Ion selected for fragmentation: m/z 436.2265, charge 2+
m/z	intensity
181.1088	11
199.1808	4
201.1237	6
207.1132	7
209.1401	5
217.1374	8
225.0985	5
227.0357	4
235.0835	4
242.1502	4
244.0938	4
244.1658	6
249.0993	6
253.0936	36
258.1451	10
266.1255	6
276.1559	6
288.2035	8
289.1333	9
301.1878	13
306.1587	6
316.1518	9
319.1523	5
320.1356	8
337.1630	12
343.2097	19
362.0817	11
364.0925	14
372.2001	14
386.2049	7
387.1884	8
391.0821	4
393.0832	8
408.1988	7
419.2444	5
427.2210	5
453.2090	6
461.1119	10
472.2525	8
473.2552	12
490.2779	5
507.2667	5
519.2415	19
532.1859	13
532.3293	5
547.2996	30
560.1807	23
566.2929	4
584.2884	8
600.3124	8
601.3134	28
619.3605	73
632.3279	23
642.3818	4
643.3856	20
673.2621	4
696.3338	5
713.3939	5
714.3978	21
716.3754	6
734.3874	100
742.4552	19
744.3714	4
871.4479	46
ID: HDSIIMR (99%)
Modifications: none
Theoretical neutral mass: 870.4382 Da
Error: +0.3 ppm
Cleavages seen: 5 of 6
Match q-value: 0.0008
Residues the ladder does not order: M6-R7
Fragment matches:
734.3874 → y_6
619.3605 → y_5
871.4479 → precursor
253.0936 → b_2
289.1333 → y_2-NH3
316.1518 → internal DSI
306.1587 → y_2
453.2090 → b_4
716.3754 → y_6-H2O
419.2444 → y_3
532.3293 → y_4
225.0985 → a_2
427.2210 → precursor-H2O^2+
566.2929 → b_5
235.0835 → b_2-H2O

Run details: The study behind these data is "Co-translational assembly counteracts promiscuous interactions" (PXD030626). The biological source of the sample is Saccharomyces cerevisiae. The sample was digested using trypsin. MS/MS acquired on Orbitrap Fusion Lumos. Note that fragments of known charge are reported as if singly charged.